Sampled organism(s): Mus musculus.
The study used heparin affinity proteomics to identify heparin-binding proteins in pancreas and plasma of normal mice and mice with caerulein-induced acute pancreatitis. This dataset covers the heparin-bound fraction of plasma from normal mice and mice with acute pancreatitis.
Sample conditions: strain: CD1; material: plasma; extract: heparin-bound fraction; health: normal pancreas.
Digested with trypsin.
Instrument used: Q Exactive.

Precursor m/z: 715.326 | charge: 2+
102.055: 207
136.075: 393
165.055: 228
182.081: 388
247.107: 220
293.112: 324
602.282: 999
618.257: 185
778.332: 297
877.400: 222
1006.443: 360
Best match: (pyro)-QVSVDHEVEIEY
Probability: 0.90
Alternative assignments: none found
Mods: cyclisation to pyroglutamate on the N-terminus
Theoretical neutral mass: 1428.6409 Da
Share of listed intensity explained: 57%
Cleavages seen: 4 of 11
Source protein: Fibrinogen gamma chain (Fgg, Q3UER8)
Residues: 432-443
Precursor neutral mass: 1428.637 Da
Fragment assignments:
182.081 y1
778.332 b7
877.400 b8
1006.443 b9
293.112 y2-H2O
102.055 immonium E
136.075 immonium Y